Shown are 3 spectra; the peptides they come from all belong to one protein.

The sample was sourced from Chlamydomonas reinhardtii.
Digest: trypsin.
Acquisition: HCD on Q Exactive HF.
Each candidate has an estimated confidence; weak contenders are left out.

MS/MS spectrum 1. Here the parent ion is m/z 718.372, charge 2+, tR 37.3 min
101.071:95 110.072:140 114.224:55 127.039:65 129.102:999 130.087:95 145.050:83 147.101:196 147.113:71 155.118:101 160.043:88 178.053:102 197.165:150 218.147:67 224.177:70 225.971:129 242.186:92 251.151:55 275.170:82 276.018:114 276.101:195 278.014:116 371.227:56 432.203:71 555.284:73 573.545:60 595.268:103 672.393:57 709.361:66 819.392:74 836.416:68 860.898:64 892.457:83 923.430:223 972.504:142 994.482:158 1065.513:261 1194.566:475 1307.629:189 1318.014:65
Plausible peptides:
1. KIEAASQLYRPC[Carbamidomethyl], probability 0.99
Fragment assignments:
101.071 95 immonium Q
110.072 140 n/a
114.224 55 n/a
127.039 65 n/a
129.102 999 n/a
130.087 95 n/a
145.050 83 n/a
147.101 196 n/a
147.113 71 n/a
155.118 101 n/a
160.043 88 n/a
178.053 102 n/a
197.165 150 n/a
218.147 67 n/a
224.177 70 b2-H2O
225.971 129 n/a
242.186 92 b2
251.151 55 n/a
275.170 82 n/a
276.018 114 n/a
276.101 195 y2
278.014 116 n/a
371.227 56 b3
432.203 71 y3
555.284 73 n/a
573.545 60 n/a
595.268 103 y4
672.393 57 n/a
709.361 66 prec-H2O++
819.392 74 y6-NH3
836.416 68 y6
860.898 64 n/a
892.457 83 n/a
923.430 223 y7
972.504 142 n/a
994.482 158 y8
1065.513 261 y9
1194.566 475 y10
1307.629 189 y11
1318.014 65 n/a

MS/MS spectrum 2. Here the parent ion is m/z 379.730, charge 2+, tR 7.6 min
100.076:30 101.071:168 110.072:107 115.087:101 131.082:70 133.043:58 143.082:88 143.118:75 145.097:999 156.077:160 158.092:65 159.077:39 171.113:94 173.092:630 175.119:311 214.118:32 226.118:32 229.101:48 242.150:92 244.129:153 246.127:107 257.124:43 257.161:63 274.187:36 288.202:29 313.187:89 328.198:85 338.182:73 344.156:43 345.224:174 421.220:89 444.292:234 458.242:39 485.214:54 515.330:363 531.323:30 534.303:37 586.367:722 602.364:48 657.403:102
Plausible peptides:
1. TAAAVAVR, probability 0.99
Fragment assignments:
100.076 30 n/a
101.071 168 n/a
110.072 107 n/a
115.087 101 internal AA-CO
131.082 70 n/a
133.043 58 n/a
143.082 88 internal AA
143.118 75 internal AV-CO
145.097 999 a2
156.077 160 n/a
158.092 65 y1-NH3
159.077 39 n/a
171.113 94 internal AV
173.092 630 b2
175.119 311 y1
214.118 32 internal AAA
226.118 32 b3-H2O
229.101 48 n/a
242.150 92 internal AAV
244.129 153 b3
246.127 107 n/a
257.124 43 n/a
257.161 63 y2-NH3
274.187 36 y2
288.202 29 n/a
313.187 89 internal AAAV
328.198 85 y3-NH3
338.182 73 n/a
344.156 43 n/a
345.224 174 y3
421.220 89 n/a
444.292 234 y4
458.242 39 n/a
485.214 54 n/a
515.330 363 y5
531.323 30 n/a
534.303 37 n/a
586.367 722 y6
602.364 48 n/a
657.403 102 y7

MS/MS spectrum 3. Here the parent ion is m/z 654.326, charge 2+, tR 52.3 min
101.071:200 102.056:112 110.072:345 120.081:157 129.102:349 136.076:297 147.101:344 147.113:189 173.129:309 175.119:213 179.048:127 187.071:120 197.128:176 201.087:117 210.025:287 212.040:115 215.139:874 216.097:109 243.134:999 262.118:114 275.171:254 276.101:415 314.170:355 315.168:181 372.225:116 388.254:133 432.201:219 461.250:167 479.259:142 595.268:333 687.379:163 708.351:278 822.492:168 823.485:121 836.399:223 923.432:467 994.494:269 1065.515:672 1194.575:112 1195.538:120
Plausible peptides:
1. IEAASQLYRPC[Carbamidomethyl], probability 0.99
Fragment assignments:
101.071 200 immonium Q
102.056 112 immonium E
110.072 345 n/a
120.081 157 n/a
129.102 349 n/a
136.076 297 immonium Y
147.101 344 n/a
147.113 189 n/a
173.129 309 n/a
175.119 213 n/a
179.048 127 y1
187.071 120 n/a
197.128 176 n/a
201.087 117 internal EA
210.025 287 n/a
212.040 115 n/a
215.139 874 a2
216.097 109 internal SQ
243.134 999 b2
262.118 114 n/a
275.171 254 n/a
276.101 415 y2
314.170 355 b3
315.168 181 n/a
372.225 116 n/a
388.254 133 n/a
432.201 219 y3
461.250 167 n/a
479.259 142 n/a
595.268 333 y4
687.379 163 n/a
708.351 278 y5
822.492 168 n/a
823.485 121 n/a
836.399 223 y6
923.432 467 y7
994.494 269 n/a
1065.515 672 y9
1194.575 112 n/a
1195.538 120 n/a

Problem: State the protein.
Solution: Dynein-1-beta heavy chain, flagellar inner arm I1 complex (DHC10, Q9MBF8).